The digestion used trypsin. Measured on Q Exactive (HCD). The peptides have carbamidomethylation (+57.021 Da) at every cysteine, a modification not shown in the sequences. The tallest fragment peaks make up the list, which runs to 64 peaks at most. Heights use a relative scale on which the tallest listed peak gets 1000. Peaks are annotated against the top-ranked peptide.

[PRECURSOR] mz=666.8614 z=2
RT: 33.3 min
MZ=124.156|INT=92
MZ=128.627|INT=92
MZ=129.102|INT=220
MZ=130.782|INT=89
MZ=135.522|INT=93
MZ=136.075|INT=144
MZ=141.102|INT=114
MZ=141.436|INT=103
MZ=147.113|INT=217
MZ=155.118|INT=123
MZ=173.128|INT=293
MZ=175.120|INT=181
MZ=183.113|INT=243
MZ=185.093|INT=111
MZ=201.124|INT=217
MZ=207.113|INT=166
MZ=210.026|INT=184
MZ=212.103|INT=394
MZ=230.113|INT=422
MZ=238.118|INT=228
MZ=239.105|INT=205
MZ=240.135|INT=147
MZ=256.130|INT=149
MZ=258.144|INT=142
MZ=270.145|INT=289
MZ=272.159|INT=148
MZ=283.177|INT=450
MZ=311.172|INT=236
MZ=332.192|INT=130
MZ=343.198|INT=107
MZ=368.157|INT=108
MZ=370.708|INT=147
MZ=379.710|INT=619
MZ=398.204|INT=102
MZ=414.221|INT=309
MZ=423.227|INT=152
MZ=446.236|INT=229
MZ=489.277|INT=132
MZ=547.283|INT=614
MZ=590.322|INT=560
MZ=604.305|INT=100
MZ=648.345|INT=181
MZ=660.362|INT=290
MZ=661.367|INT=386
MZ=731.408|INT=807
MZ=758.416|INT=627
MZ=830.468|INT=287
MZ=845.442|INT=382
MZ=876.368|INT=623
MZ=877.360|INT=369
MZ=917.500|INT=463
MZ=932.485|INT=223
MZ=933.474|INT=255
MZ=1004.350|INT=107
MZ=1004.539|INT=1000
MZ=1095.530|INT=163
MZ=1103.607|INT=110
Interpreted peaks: 147.113 (y1 +K) | 332.192 (y3 +GQ) | 446.236 (y4 +N) | 547.283 (y5 +T) | 660.362 (y6 +I) | 731.408 (y7 +A) | 830.468 (y8 +V) | 917.500 (y9 +S) | 1004.539 (y10 +S) | 1103.607 (y11 +V) | 230.113 (b3 +AGT) | 129.102 (y1-H2O) | 258.144 (y2-NH3) | 212.103 (b3-H2O) | 311.172 (b4-H2O) | 398.204 (b5-H2O)
Assignment: AGTVSSVAITNGQK
Confidence: 99%
Elemental formula: C55H97N17O21
Monoisotopic mass: 1331.7045 Da
Matched intensity: 38%
Bond coverage: 10 of 13
Neutral mass: 1331.708 Da
Order not fixed by the main ion series: A1-T3, G12-Q13